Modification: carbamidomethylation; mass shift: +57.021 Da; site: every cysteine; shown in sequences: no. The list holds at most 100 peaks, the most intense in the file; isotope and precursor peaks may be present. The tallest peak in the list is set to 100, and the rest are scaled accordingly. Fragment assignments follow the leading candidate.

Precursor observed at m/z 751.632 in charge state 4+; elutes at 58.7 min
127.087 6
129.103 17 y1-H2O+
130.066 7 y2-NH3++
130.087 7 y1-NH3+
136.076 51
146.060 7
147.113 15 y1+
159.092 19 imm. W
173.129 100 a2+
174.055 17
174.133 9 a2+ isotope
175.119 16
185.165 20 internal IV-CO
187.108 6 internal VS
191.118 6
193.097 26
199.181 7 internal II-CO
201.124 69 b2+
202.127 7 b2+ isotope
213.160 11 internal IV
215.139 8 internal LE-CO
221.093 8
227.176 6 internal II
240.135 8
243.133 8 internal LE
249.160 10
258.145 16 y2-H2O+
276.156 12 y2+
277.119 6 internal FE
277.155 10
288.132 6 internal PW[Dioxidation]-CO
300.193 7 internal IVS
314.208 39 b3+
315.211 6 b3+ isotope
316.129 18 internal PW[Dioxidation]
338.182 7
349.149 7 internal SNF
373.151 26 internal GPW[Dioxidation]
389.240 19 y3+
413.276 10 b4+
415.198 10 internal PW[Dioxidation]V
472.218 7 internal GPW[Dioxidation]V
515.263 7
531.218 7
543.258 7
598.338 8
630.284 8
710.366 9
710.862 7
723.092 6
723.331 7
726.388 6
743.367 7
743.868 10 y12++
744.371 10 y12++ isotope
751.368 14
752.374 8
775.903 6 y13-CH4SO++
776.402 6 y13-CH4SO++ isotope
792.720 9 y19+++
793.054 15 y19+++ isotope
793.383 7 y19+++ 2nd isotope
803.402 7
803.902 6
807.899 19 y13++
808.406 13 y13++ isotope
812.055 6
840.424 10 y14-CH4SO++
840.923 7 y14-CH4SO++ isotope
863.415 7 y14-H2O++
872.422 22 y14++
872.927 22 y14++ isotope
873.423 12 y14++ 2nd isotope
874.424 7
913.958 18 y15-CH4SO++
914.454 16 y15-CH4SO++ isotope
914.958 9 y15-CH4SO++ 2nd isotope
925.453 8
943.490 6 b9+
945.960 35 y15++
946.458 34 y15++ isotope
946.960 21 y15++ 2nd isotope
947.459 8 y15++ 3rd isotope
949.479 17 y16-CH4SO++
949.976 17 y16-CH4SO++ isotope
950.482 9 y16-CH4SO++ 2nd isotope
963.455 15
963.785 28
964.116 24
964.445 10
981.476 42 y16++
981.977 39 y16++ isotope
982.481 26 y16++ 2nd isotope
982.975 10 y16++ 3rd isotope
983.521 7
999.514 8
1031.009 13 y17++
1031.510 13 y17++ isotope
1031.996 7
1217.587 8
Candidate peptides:
* SIIVSAGPW[Dioxidation]VAFEQSNFRGEM[Oxidation]FILEK: good
Mods: dioxidation on W9 and oxidation on M21
Elemental formula: C137H207N33O41S
Intensity explained: 71%
Bonds covered: 13 of 25
Neutral mass: 3002.499 Da
Order not shown by the fragments: S1-I2, S5-G7, P8-W9, S15-I23

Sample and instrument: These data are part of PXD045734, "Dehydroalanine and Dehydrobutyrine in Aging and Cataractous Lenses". Organism(s): Homo sapiens. Sample conditions: material: lens fiber cells; extract: urea-soluble fraction; lens region: inner nucleus. Proteins were subjected to digestion with trypsin. Acquired on Q Exactive with HCD.